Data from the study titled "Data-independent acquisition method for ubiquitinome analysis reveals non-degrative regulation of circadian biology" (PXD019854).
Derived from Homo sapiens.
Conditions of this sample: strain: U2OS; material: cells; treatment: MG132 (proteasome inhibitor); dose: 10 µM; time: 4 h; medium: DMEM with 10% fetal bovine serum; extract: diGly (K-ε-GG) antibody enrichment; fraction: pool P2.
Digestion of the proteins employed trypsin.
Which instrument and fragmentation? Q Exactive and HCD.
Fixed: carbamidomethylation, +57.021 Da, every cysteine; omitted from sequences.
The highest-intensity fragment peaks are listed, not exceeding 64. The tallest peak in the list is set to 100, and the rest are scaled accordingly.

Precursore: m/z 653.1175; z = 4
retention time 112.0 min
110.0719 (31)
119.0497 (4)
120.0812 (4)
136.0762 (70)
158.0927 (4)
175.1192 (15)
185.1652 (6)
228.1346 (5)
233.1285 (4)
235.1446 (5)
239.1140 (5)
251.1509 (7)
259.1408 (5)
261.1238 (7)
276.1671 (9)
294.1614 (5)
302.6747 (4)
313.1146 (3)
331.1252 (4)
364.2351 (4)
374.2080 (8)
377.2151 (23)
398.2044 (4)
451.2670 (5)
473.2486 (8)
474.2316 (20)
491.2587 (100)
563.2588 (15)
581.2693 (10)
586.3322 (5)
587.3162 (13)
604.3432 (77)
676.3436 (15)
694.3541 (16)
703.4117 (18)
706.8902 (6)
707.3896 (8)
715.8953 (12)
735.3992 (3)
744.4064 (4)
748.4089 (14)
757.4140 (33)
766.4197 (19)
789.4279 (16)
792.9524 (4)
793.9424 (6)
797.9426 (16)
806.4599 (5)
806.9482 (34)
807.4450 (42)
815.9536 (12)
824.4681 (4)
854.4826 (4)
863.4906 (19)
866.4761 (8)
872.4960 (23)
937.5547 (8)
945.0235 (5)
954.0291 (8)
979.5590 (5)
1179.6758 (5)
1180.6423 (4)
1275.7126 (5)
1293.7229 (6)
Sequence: ESNIHLIPYIIHTVLYVLNTTR, near certain
Modified residues: none | Chemical formula: C121H193N31O33 | Monoisotopic mass: 2608.4377 Da | Precursor error: +1.2 ppm | Matched intensity: 90% | Protein match: E3 ubiquitin-protein ligase UBR4 (UBR4, Q5T4S7) | Position in protein: 4984-5005 | Organism: Homo sapiens | Neutral mass: 2608.441 Da | Residues whose order the peaks leave open: E1-N3, I4-H5, P8-I10
Peak assignments:
- 175.1192: y1
- 276.1671: y2
- 377.2151: y3
- 491.2587: y4
- 604.3432: y5
- 302.6747: y5++
- 703.4117: y6
- 866.4761: y7
- 979.5590: y8
- 1179.6758: y10
- 331.1252: b3
- 581.2693: b5
- 694.3541: b6
- 807.4450: b7
- 1180.6423: b10
- 1293.7229: b11
- 715.8953: b12++
- 766.4197: b13++
- 815.9536: b14++
- 872.4960: b15++
- 954.0291: b16++
- 158.0927: y1-NH3
- 259.1408: y2-NH3
- 473.2486: y4-H2O
- 474.2316: y4-NH3
- 586.3322: y5-H2O
- 587.3162: y5-NH3
- 294.1614: y5-NH3++
- 313.1146: b3-H2O
- 563.2588: b5-H2O
- 676.3436: b6-H2O
- 789.4279: b7-H2O
- 1275.7126: b11-H2O
- 706.8902: b12-H2O++
- 757.4140: b13-H2O++
- 806.9482: b14-H2O++
- 863.4906: b15-H2O++
- 945.0235: b16-H2O++
- 228.1346: internal-NI
- 233.1285: internal-PY-CO
- 239.1140: internal-HT
- 251.1509: internal-IH
- 261.1238: internal-PY
- 364.2351: internal-IHL
- 374.2080: internal-IPY
- 451.2670: internal-IHTV
- 110.0719: Imm-H
- 136.0762: Imm-Y
- 707.3896: b12-H2O++ iso1